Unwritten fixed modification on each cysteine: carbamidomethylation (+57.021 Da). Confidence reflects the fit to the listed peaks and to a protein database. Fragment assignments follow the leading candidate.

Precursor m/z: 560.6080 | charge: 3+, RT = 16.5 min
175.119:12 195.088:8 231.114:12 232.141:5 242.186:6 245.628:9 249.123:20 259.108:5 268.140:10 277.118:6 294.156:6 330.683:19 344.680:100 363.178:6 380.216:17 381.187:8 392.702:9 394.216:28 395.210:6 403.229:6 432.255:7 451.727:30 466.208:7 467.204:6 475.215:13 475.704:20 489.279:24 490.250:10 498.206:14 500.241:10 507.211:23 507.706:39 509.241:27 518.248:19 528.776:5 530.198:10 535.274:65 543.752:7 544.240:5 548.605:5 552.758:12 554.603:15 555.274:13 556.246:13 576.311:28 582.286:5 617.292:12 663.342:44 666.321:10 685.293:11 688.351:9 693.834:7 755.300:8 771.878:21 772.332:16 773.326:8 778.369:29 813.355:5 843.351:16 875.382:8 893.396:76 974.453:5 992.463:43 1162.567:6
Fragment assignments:
175.119 y1
232.141 y2
432.255 y4
489.279 y5
576.311 y6
663.342 y7
778.369 y8
893.396 y9
992.463 y10
1162.567 y11
693.834 y13++
771.878 y15++
195.088 b2
294.156 b3
381.187 b4
518.248 b5
688.351 b6
344.680 b6++
394.216 b7++
451.727 b8++
509.241 b9++
552.758 b10++
875.382 y9-H2O
974.453 y10-H2O
363.178 b4-H2O
500.241 b5-H2O
543.752 b10-H2O++
544.240 b10-NH3++
490.250 a5
554.603 p-H2O+++
Candidates: {"HGVSHK(ac)VDDSSGSIGR": "99%"}
Modifications: acetylation on K6 | Theoretical neutral mass: 1678.8023 Da | Share of listed intensity explained: 58% | Bonds covered: 14 of 15 | Source protein: Glycine--tRNA ligase (GARS1, P41250) | Residues: 641-656 | Organism: Homo sapiens | Observed mass: 1678.802 Da | Order not shown by the fragments: S13-I14

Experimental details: The analysed material came from Homo sapiens. Recorded for this sample: run type: fraction series; strain: Jurkat; material: cell lysate; extract: ubiquitinated peptides (COFRADIC enrichment); method: Q Exactive. Proteins were proteolysed with trypsin. MS/MS fragmentation: HCD.